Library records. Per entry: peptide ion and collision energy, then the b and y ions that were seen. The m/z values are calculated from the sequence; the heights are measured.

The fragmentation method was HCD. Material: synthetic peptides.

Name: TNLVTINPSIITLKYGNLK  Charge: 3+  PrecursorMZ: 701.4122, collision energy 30
(147.113,3)[y1] (216.098,100)[b2] (260.197,2)[y2] (329.182,59)[b3] (428.250,8)[b4] (431.261,6)[y4]
(529.298,2)[b5] (581.863,2)[y10^2] (594.325,12)[y5] (625.379,5)[y11^2] (673.906,47)[y12^2] (722.420,18)[y6]
(730.927,34)[y13^2] (787.469,11)[y14^2] (835.504,7)[y7] (836.488,3)[b15^2] (837.993,30)[y15^2] (887.527,17)[y16^2]
(936.551,21)[y8] (944.069,3)[y17^2] (1049.635,23)[y9] (1162.719,7)[y10] (1249.751,5)[y11] (1346.804,26)[y12]
(1460.847,7)[y13]

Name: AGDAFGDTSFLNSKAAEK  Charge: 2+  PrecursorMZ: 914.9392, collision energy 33
(129.066,10)[b2] (147.113,18)[y1] (244.093,100)[b3] (276.155,12)[y2] (315.130,63)[b4] (347.193,18)[y3]
(418.230,31)[y4] (462.198,18)[b5] (519.220,4)[b6] (546.325,15)[y5] (598.320,8)[y11^2] (633.357,29)[y6]
(634.247,8)[b7] (655.833,3)[y12^2] (684.344,16)[y13^2] (747.400,43)[y7] (757.878,27)[y14^2] (793.396,15)[y15^2]
(841.886,2)[b17^2] (850.910,4)[y16^2] (860.484,35)[y8] (1007.552,33)[y9] (1082.479,2)[b11] (1094.584,38)[y10]
(1195.632,36)[y11] (1310.659,19)[y12] (1367.680,77)[y13] (1514.749,17)[y14]

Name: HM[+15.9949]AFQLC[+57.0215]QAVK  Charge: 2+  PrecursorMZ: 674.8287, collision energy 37
(147.113,100)[y1] (246.181,52)[y2] (285.102,87)[b2] (316.136,29)[b5^2] (317.218,37)[y3] (356.139,19)[b3]
(372.679,23)[b6^2] (445.277,27)[y4] (452.694,7)[b7^2] (497.263,3)[y8^2] (503.207,32)[b4] (552.242,5)[b9^2]
(605.308,56)[y5] (631.266,89)[b5] (718.392,31)[y6] (744.350,81)[b6] (846.450,17)[y7] (904.380,20)[b7]
(993.519,25)[y8] (1032.439,9)[b8] (1064.556,48)[y9] (1103.476,8)[b9] (1211.591,4)[y10]

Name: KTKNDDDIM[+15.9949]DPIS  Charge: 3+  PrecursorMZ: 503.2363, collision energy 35
(106.050,40)[y1] (219.134,2)[y2] (230.150,4)[b2] (316.187,2)[y3] (351.674,1)[b6^2] (358.245,1)[b3]
(409.188,10)[b7^2] (465.730,23)[b8^2] (539.248,21)[b9^2] (587.315,3)[b5] (596.761,100)[b10^2] (645.288,7)[b11^2]
(701.830,1)[b12^2] (702.342,4)[b6] (817.369,10)[b7] (930.453,9)[b8] (1077.488,3)[b9] (1192.515,4)[b10]

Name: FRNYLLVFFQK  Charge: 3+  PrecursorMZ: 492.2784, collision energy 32
(147.113,9)[y1] (275.171,24)[y2] (285.158,5)[y4^2] (291.145,6)[b4^2] (304.177,2)[b2] (334.692,6)[y5^2]
(347.687,6)[b5^2] (391.234,2)[y6^2] (418.220,21)[b3] (422.240,49)[y3] (569.308,98)[y4] (581.283,88)[b4]
(668.377,68)[y5] (694.367,100)[b5] (781.461,43)[y6] (807.451,76)[b6] (906.520,10)[b7]

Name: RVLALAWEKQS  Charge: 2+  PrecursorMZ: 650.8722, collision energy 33
(106.050,3)[y1] (234.108,33)[y2] (256.177,2)[b2] (312.713,1)[b6^2] (362.203,32)[y3] (369.261,5)[b3]
(405.753,3)[b7^2] (440.298,9)[b4] (470.274,2)[b8^2] (491.246,7)[y4] (534.322,3)[b9^2] (553.382,27)[b5]
(598.351,81)[b10^2] (624.419,64)[b6] (677.325,4)[y5] (748.362,3)[y6] (810.498,52)[b7] (939.541,100)[b8]
(1067.636,57)[b9]

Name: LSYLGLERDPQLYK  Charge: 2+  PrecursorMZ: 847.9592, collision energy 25
(310.176,18)[y2] (636.833,18)[b11^2] (648.372,100)[y5] (1047.547,100)[b9] (1048.542,36)[y8] (1385.742,27)[b12]

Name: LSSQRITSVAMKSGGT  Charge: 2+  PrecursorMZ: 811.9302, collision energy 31
(321.140,9)[y4] (449.235,43)[y5] (580.276,22)[y6] (651.313,30)[y7] (651.864,9)[b12^2] (695.380,52)[b13^2]
(711.872,9)[y14^2] (723.890,26)[b14^2] (752.401,26)[b15^2] (837.413,9)[y9] (873.479,13)[b8] (972.547,48)[b9]
(1043.584,65)[b10] (1174.625,100)[b11] (1302.720,13)[b12]

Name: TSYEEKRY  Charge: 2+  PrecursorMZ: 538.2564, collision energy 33
(182.081,15)[y1] (189.087,32)[b2] (338.182,12)[y2] (352.150,4)[b3] (362.685,13)[y5^2] (444.217,65)[y6^2]
(447.719,7)[b7^2] (466.277,37)[y3] (481.193,4)[b4] (487.733,59)[y7^2] (595.320,55)[y4] (724.362,100)[y5]
(887.426,100)[y6] (974.458,21)[y7]

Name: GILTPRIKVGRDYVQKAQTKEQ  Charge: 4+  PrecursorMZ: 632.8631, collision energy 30
(147.076,90)[y1] (171.113,7)[b2] (276.119,9)[y2] (319.703,5)[b6^2] (404.214,9)[y3] (416.730,13)[y7^2]
(440.292,16)[b8^2] (489.827,8)[b9^2] (505.262,24)[y4] (523.647,5)[b14^3] (550.625,4)[y14^3] (566.333,22)[b15^3]
(593.323,12)[y15^3] (609.032,42)[b16^3] (611.825,9)[y10^2] (632.711,100)[b17^3] (653.901,17)[b12^2] (675.397,9)[b18^3]
(704.357,49)[y6] (709.080,5)[b19^3] (735.433,10)[b13^2] (751.482,28)[b7] (751.778,37)[b20^3] (775.900,13)[y13^2]
(784.967,38)[b14^2] (794.792,36)[b21^3] (824.475,7)[y21^3] (825.434,24)[y14^2] (832.452,18)[y7] (848.996,53)[b15^2]
(889.481,22)[y15^2] (913.044,14)[b16^2]

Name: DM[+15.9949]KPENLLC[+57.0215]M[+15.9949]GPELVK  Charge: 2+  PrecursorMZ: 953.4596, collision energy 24
(147.113,7)[y1] (246.181,7)[y2] (263.070,36)[b2] (359.265,7)[y3] (391.165,18)[b3] (585.361,5)[y5]
(617.260,5)[b5] (642.382,9)[y6] (731.303,2)[b6] (758.381,16)[y13^2] (774.331,9)[b13^2] (789.417,5)[y7]
(822.428,32)[y14^2] (830.873,7)[b14^2] (844.387,5)[b7] (880.407,14)[b15^2] (895.946,100)[y15^2] (949.448,18)[y8]
(957.471,9)[b8] (1062.532,14)[y9] (1117.502,2)[b9] (1175.616,7)[y10] (1264.537,2)[b10] (1289.659,7)[y11]
(1515.755,66)[y13] (1547.654,2)[b13] (1759.806,5)[b15]

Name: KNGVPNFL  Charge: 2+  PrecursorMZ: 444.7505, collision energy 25
(132.102,37)[y1] (243.145,5)[b2] (248.648,2)[b5^2] (279.170,27)[y2] (300.167,1)[b3] (305.669,8)[b6^2]
(379.203,13)[b7^2] (393.213,2)[y3] (399.235,48)[b4] (490.266,39)[y4] (496.288,5)[b5] (610.331,100)[b6]
(757.399,48)[b7]

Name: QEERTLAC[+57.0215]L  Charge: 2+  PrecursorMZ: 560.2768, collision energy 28
(132.102,26)[y1] (258.108,8)[b2] (292.133,100)[y2] (363.170,13)[y3] (379.196,4)[b6^2] (414.714,9)[b7^2]
(494.729,25)[b8^2] (543.252,4)[b4] (644.300,5)[b5] (733.403,8)[y6] (757.384,25)[b6] (828.421,84)[b7]
(862.445,27)[y7] (988.452,20)[b8] (991.488,12)[y8]